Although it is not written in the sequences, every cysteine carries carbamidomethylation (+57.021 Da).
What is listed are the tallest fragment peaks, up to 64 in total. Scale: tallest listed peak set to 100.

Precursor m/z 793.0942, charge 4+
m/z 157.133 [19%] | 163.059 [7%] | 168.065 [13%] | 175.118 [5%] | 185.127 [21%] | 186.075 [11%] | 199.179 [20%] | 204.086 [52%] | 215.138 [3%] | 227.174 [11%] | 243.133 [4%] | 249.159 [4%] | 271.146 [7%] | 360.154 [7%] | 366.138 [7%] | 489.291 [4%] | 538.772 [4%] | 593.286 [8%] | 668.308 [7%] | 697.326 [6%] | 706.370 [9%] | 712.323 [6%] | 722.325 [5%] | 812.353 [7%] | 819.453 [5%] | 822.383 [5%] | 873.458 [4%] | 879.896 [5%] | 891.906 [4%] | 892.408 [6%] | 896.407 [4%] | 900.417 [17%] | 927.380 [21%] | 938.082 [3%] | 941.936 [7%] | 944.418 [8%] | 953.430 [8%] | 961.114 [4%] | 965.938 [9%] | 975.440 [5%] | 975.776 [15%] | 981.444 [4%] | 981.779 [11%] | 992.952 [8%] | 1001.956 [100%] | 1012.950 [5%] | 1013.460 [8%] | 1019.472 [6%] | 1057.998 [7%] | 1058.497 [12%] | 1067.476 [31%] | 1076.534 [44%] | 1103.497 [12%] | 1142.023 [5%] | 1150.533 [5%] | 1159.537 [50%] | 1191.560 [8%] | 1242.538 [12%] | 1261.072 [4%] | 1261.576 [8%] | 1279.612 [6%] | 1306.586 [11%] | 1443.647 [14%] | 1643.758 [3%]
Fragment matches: 175.12: y1 +R; 873.46: y7; 900.42: y15^2+; 965.94: y16^2+ +M; 185.13: b2 +AL; 1242.54: b11; 891.91: y15-17^2+; 157.13: a2; 168.07: HexNAc-2H2O oxonium; 186.08: HexNAc-H2O oxonium; 204.09: HexNAc oxonium; 366.14: HexHexNAc oxonium; 1058.00: Y0^2+; 1159.54: Y1^2+; 1261.07: Y2^2+; 360.15: int PFD; 697.33: int PFDSLH; 892.41: y15-17^2+ isotope; 1058.50: Y0^2+ isotope; 1261.58: Y2^2+ isotope
Interpretation: ALMPFDSLHDDPCLLTN(HexNAc2Hex4)R (0.90)
Elemental formula: C131H209N27O59S2
Theoretical neutral mass: 3168.3625 Da
Precursor mass error: -4.7 ppm
Matched intensity: 37%
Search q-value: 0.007
Protein match: Myeloperoxidase (Mpo, P11247)
Position in protein: 349-366
Order not shown by the fragments: A1-L2, P4-D11, P12-N17

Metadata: The sample comes from Mus musculus. Experimental condition: material: neutrophils; treatment: fMLP; bait GST-Rac1-G15A; extract: GST-Rac1-G15A pull-down, high-pH reversed-phase fractions. Digestion protease: trypsin. Precursors were fragmented using HCD; instrument: Orbitrap Fusion Lumos.